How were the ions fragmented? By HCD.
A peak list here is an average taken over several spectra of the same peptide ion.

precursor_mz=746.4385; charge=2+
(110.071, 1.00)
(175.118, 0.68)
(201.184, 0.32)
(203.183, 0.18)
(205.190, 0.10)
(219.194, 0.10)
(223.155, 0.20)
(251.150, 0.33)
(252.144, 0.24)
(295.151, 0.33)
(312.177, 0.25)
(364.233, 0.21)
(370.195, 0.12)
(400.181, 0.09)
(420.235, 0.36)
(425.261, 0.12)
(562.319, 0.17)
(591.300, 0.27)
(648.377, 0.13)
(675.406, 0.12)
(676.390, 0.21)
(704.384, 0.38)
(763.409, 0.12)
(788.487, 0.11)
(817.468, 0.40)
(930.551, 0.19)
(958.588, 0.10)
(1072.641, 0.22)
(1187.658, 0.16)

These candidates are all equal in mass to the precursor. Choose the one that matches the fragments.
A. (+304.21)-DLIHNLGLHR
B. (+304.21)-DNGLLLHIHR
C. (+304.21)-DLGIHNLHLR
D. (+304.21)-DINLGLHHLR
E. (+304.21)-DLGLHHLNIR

Answer: B

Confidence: 99%
Matched peaks: 110.071 -> immonium H, 175.118 -> y1, 817.468 -> b5, 704.384 -> b4, 420.235 -> b1, 295.151 -> y2-NH3, 251.150 -> internal LH, 591.300 -> b3, 312.177 -> y2, 1072.641 -> y9, 676.390 -> a4, 364.233 -> internal LLH, 223.155 -> internal LH-CO, 930.551 -> b6, 562.319 -> y4, 675.406 -> y5, 425.261 -> y3, 788.487 -> y6, 958.588 -> y8